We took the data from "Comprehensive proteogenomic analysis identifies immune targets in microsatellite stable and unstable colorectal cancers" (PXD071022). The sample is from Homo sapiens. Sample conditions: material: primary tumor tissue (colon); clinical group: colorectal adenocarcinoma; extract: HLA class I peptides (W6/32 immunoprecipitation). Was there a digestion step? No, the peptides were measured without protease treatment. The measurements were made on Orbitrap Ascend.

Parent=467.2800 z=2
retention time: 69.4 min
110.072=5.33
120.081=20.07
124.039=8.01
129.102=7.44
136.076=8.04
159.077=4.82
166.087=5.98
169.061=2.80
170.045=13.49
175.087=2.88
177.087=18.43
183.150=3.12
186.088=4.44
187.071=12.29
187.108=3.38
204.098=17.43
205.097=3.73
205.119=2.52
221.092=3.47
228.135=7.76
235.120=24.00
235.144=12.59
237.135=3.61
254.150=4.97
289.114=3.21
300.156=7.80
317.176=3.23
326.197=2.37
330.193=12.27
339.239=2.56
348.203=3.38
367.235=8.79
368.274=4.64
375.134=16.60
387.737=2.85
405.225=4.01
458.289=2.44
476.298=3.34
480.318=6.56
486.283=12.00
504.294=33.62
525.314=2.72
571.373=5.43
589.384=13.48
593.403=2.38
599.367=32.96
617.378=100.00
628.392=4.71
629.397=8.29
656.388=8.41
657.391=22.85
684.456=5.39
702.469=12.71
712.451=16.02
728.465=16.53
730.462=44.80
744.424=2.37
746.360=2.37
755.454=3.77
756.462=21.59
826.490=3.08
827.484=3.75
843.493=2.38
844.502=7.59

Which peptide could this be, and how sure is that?
HPIGVLLNA, very strong, 99%

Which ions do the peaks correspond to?
204.098 [y2+] | 235.120 [b2+] | 348.203 [b3+] | 405.225 [b4+] | 504.294 [b5+] | 617.378 [b6+] | 730.462 [b7+] | 844.502 [b8+] | 186.088 [y2-H2O+] | 187.071 [y2-NH3+] | 300.156 [y3-NH3+] | 330.193 [b3-H2O+] | 486.283 [b5-H2O+] | 599.367 [b6-H2O+] | 712.451 [b7-H2O+] | 826.490 [b8-H2O+] | 827.484 [b8-NH3+] | 476.298 [a5+] | 589.384 [a6+] | 702.469 [a7+] | 228.135 [int. LN] | 367.235 [int. PIGV] | 480.318 [int. PIGVL] | 593.403 [int. PIGVLL] | 110.072 [imm(H)]

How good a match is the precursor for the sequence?
By calculation the m/z is 467.2795, which means an error of +1.2 ppm.

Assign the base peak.
Peak at m/z 617.378, assigned b6+: the first 6 residues (HPIGVL), charge 1+.